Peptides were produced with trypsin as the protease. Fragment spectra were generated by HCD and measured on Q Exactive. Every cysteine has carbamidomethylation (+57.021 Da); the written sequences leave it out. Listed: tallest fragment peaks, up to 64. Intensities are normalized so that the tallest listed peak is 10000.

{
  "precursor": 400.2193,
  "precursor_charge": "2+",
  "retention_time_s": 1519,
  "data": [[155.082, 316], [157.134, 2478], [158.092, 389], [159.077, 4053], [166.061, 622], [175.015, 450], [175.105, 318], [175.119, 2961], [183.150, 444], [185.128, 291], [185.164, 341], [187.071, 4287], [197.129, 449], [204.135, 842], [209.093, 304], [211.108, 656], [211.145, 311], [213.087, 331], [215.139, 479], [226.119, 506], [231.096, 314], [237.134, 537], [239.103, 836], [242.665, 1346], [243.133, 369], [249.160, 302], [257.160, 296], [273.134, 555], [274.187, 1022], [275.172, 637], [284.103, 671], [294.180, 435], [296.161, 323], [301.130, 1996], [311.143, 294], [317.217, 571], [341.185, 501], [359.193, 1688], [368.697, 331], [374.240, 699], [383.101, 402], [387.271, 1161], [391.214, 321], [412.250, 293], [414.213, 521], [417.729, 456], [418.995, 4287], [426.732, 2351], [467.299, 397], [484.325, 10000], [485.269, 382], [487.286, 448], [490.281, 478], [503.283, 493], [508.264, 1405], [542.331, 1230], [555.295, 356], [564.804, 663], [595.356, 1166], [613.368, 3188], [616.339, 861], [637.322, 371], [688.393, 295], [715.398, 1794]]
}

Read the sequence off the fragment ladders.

A precursor at m/z 400.2193 with charge 2+ means a neutral mass of 798.424 Da.

In the y series, reading runs from the C-terminus and begins at water plus a proton (19.018):
y1 175.119: +156.101 = R
y2 274.187: +99.068 = V
y3 387.271: +113.084 = L/I
y4 484.325: +97.054 = P
y5 613.368: +129.043 = E
Delta mass, final y ion to intact peptide (MH+): 186.06 = a gap, perhaps W, or A + D, or E + G

Reading, N- to C-terminus: [186.06]EPLVR (unresolved stretches are given as masses). Read L as L or I.

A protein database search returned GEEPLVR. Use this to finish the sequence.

- GE: calculated 186.064, observed 186.06
Total: 798.424 Da calculated, 798.424 Da from the precursor.

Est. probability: 99%
Assigned peaks: y1-NH3 at 158.09, a2 at 159.08, y1 at 175.12, PL-CO internal at 183.15, b2 at 187.07, PL internal at 211.15, y4 2+ at 242.67, y2-NH3 at 257.16, y2 at 274.19, y3 at 387.27, parent-H2O 2+ at 391.21, y4-NH3 at 467.30, y4 at 484.33, y5-H2O at 595.36, y5 at 613.37